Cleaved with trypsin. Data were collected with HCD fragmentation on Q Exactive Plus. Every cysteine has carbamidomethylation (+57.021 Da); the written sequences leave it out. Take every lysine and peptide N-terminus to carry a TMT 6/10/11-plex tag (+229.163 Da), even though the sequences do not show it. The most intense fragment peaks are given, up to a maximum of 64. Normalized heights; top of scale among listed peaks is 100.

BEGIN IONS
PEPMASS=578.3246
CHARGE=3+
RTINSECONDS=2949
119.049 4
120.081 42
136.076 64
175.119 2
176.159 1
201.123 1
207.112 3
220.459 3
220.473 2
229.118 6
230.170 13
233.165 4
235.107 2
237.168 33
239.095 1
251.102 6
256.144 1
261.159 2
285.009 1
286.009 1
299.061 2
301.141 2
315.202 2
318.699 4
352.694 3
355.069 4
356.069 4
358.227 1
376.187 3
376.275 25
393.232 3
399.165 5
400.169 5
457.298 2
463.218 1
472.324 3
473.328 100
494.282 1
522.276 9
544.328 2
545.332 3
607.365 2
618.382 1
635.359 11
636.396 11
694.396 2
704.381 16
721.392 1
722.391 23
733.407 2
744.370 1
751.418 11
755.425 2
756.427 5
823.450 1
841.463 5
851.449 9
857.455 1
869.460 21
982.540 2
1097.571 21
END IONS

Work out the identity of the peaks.
473.328 = y2+ | 136.076 = immonium Y | 120.081 = immonium F | 237.168 = y2++ | 376.275 = y1+ | 722.391 = b4+ | 869.460 = b5+ | 1097.571 = b7+ | 704.381 = b4-H2O+ | 230.170 = intact tag | 636.396 = y3+ | 635.359 = b3+ | 751.418 = y4+ | 522.276 = b2+ | 851.449 = b5-H2O+ | 229.118 = ID internal | 841.463 = a5+ | 233.165 = FI-CO internal | 318.699 = y3++ | 393.232 = b1+ | 376.187 = FID internal | 207.112 = SF-CO internal | 982.540 = b6+ | 607.365 = a3+ | 261.159 = FI internal | 733.407 = y4-H2O+ | 694.396 = a4+ | 235.107 = SF internal | 618.382 = y3-H2O+ | 463.218 = SFID internal | 494.282 = a2+ | 201.123 = LS internal

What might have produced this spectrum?
YELSFIDYPK 0.99